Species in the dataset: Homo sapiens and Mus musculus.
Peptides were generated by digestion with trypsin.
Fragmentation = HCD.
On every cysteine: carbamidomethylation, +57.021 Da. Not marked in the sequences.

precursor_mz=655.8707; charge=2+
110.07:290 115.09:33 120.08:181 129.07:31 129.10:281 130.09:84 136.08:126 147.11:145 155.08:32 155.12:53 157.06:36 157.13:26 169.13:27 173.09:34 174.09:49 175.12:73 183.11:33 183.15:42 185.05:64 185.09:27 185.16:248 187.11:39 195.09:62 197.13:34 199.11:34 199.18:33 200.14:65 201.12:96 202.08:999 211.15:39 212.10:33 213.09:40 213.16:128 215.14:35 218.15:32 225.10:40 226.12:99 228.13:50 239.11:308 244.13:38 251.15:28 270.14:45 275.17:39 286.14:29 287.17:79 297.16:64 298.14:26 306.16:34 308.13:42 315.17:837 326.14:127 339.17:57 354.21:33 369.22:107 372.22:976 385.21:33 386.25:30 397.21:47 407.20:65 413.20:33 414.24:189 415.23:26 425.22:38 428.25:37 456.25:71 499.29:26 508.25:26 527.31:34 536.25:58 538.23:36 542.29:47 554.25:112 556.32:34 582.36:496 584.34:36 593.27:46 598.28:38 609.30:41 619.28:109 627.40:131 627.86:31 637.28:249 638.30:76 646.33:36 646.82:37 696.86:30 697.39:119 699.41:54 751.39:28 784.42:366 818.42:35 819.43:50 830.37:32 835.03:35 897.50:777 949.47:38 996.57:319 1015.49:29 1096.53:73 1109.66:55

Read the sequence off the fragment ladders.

The precursor m/z of 655.8707 at charge 2+ translates to a neutral mass of 1309.727 Da.

The y-ion series, read from the C-terminus, with a start of 19.018 (water plus a proton):
y1 147.11: +128.09 = K
y2 218.15: +71.04 = A
y3 275.17: +57.02 = G
y4 372.22: +97.05 = P
y6 582.36: +210.14 = a gap (could be L/I + P, in either order)
y7 697.39: +115.03 = D
y8 784.42: +87.03 = S
y9 897.50: +113.08 = L/I
y10 996.57: +99.07 = V
y11 1109.66: +113.09 = L/I
Remainder from the last y ion to MH+: 201.07 = a gap (could be N + S, in either order)

Reading the b ions from the N-terminus, with a proton (1.007) as the start:
b2 202.08: +201.07 = a gap (could be N + S, in either order)
b3 315.17: +113.09 = L/I
b4 414.24: +99.07 = V

Result: [gap 201.07]LVLSD[gap 210.14]PGAK, incomplete where a mass is shown. Any L could be I.

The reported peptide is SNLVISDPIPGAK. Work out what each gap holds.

SN weighs 201.075, for the gap of 201.07.
PI weighs 210.137, for the gap of 210.14.
The whole peptide comes to 1309.724 Da, against 1309.727 measured.

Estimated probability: 0.99
Interpreted peaks: 129.07 int(GA), 129.10 y1-H2O, 130.09 y1-NH3, 147.11 y1, 155.08 int(PG), 174.09 a2, 183.15 int(PI-CO), 185.05 b2-NH3, 185.09 int(DP-CO), 185.16 int(LV-CO), 200.14 y2-H2O, 201.12 y2-NH3, 202.08 b2, 211.15 int(PI), 213.09 int(DP), 213.16 int(LV), 218.15 y2, 226.12 int(PGA), 228.13 int(NL), 275.17 y3, 287.17 a3, 297.16 b3-H2O, 298.14 b3-NH3, 315.17 b3, 354.21 y4-H2O, 372.22 y4, 397.21 b4-NH3, 413.20 int(ISDP), 414.24 b4, 582.36 y6, 697.39 y7, 784.42 y8, 897.50 y9, 996.57 y10, 1109.66 y11